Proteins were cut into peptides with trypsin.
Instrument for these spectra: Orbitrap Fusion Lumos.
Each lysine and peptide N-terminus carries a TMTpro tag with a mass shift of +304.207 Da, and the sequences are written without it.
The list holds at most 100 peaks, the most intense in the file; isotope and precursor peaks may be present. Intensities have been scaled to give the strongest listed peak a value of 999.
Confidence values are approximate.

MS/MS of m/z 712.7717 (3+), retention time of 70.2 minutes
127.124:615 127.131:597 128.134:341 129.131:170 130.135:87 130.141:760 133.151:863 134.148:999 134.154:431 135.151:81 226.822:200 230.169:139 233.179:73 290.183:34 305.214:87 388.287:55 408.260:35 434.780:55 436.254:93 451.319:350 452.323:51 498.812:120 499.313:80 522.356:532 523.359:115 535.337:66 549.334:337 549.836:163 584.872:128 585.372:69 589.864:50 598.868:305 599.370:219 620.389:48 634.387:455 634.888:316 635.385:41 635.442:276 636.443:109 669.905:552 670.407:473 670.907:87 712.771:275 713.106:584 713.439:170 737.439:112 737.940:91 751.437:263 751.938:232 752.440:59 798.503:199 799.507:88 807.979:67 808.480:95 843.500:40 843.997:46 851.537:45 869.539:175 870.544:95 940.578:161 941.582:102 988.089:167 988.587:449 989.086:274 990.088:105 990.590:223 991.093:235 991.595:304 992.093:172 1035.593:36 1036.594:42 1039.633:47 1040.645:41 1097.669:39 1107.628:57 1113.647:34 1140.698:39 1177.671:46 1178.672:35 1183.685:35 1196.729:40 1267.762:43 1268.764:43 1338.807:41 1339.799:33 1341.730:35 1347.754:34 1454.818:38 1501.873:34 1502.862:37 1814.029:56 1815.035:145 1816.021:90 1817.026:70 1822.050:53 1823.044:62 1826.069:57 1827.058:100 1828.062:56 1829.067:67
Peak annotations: reporter ion at 127.124, reporter ion at 127.131, reporter ion at 128.134, reporter ion at 129.131, reporter ion at 130.135, reporter ion at 130.141, reporter ion at 133.151, reporter ion at 134.148, reporter ion at 134.154, reporter ion at 135.151, cleaved tag at 305.214, a1 at 408.260, b2²⁺ at 434.780, b1 at 436.254, y1 at 451.319, y1 iso1 at 452.323, b3²⁺ at 498.812, b3²⁺ iso1 at 499.313, y2 at 522.356, y2 iso1 at 523.359, b4²⁺ at 549.334, b4²⁺ iso1 at 549.836, b5-H2O²⁺ at 589.864, b5²⁺ at 598.868, b5²⁺ iso1 at 599.370, b6²⁺ at 634.387, b6²⁺ iso1 at 634.888, b6²⁺ iso2 at 635.385, y3 at 635.442, y3 iso1 at 636.443, b7²⁺ at 669.905, b7²⁺ iso1 at 670.407, b7²⁺ iso2 at 670.907, parent³⁺ at 712.771, parent³⁺ iso1 at 713.106, parent³⁺ iso2 at 713.439, b8²⁺ at 751.437, b8²⁺ iso1 at 751.938, b8²⁺ iso2 at 752.440, y4 at 798.503, y4 iso1 at 799.507, b9²⁺ at 807.979, b9²⁺ iso1 at 808.480, b10²⁺ at 843.500, b10²⁺ iso1 at 843.997, b2-NH3 at 851.537, y5 at 869.539, y5 iso1 at 870.544, y6 at 940.578, y6 iso1 at 941.582, b4 at 1097.669, y8 at 1140.698, b5 at 1196.729, b6 at 1267.762, b6 iso1 at 1268.764, b7 at 1338.807, b7 iso1 at 1339.799, b8 at 1501.873
Shortlist: {"MKQTVAAYIAK": "confident, 99%"}
Formula: C79[13C]21H169N17[15N]6O24S
Calculated monoisotopic mass: 2135.2958 Da
Precursor error: -1.2 ppm
Precursor neutral mass: 2135.293 Da
Order not fixed by the main ion series: none